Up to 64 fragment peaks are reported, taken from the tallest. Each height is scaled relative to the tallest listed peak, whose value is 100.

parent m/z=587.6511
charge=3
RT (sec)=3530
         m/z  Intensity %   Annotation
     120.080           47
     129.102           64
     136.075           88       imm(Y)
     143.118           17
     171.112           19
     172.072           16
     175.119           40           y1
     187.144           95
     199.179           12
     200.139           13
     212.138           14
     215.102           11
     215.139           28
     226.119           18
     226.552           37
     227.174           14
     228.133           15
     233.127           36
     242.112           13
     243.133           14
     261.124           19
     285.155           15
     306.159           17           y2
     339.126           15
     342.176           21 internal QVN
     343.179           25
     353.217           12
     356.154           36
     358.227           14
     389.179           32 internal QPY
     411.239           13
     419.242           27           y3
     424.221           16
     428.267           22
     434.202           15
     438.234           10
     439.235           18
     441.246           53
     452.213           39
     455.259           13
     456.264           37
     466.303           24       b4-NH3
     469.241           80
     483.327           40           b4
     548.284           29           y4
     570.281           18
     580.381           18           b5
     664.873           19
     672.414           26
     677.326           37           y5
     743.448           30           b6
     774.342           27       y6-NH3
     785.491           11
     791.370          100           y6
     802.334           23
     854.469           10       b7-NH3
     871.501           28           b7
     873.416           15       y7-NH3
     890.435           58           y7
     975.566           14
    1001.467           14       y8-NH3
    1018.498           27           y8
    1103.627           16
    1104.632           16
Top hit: KLLQPYQVNEELMR (very strong)
Molecular formula: C78H129N21O23S; Monoisotopic mass: 1759.9291 Da; Error: +1.4 ppm; From protein: Ornithine carbamoyltransferase (argF, H9UC34); Taxon: Fervidobacterium pennivorans; Residues the ladder does not order: K1-Q4

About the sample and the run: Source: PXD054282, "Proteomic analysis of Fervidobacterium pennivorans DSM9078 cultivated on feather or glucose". organism=Fervidobacterium pennivorans DSM 9078. The sample: strain: DSM 9078; genome: CP003260. Proteins were subjected to digestion with trypsin. These spectra were measured on Orbitrap Exploris 480.